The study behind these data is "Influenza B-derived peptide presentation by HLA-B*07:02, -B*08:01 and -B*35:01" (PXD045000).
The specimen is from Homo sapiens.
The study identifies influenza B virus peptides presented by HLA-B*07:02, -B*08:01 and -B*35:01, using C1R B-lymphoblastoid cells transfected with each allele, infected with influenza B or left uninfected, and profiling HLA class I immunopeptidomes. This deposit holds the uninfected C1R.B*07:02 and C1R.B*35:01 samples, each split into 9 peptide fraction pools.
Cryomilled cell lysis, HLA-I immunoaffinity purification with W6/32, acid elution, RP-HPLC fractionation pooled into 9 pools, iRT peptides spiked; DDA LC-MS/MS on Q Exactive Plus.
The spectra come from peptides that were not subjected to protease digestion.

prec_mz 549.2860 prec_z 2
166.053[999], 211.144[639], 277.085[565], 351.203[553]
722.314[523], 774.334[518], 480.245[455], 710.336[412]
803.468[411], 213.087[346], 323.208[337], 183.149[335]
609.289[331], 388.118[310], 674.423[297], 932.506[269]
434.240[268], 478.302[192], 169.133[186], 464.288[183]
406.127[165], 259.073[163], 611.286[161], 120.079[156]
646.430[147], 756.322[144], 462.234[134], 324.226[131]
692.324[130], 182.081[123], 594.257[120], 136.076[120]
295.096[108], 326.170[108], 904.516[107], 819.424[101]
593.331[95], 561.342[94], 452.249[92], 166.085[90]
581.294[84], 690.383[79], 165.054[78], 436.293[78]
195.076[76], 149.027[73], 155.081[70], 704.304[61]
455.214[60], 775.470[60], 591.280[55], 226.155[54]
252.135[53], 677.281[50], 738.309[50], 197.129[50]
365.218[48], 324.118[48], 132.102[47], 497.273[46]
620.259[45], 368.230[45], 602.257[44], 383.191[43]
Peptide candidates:
#1 LPIPGPVEEM[Oxidation] (confidence 99%)
Formula: C49H80N10O16S
Precursor error: +9.1 ppm
Share of listed intensity explained: 64%
Bond coverage: 7 of 9
Neutral mass: 1096.557 Da
Order not shown by the fragments: L1-P2, P6-V7
Peak identities: y1 166.053 | b2 211.144 | y2-H2O 277.085 | int(PGPV) 351.203 | y7 774.334 | int(PGPVE) 480.245 | y7-CH4SO 710.336 | b8 803.468 | a2 183.149 | int(PGPVEE) 609.289 | b7 674.423 | b9 932.506 | b5 478.302 | int(PV-CO) 169.133 | y3-H2O 406.127 | a7 646.430 | y7-H2O 756.322 | b3 324.226 | y2 295.096 | int(PVE) 326.170 | a9 904.516 | int(PIPGPV) 561.342 | int(PG) 155.081 | int(PVEE) 455.214 | a8 775.470 | int(PGP) 252.135 | y6 677.281 | int(PV) 197.129 | int(PIPG) 365.218 | y5 620.259 | int(GPVE) 383.191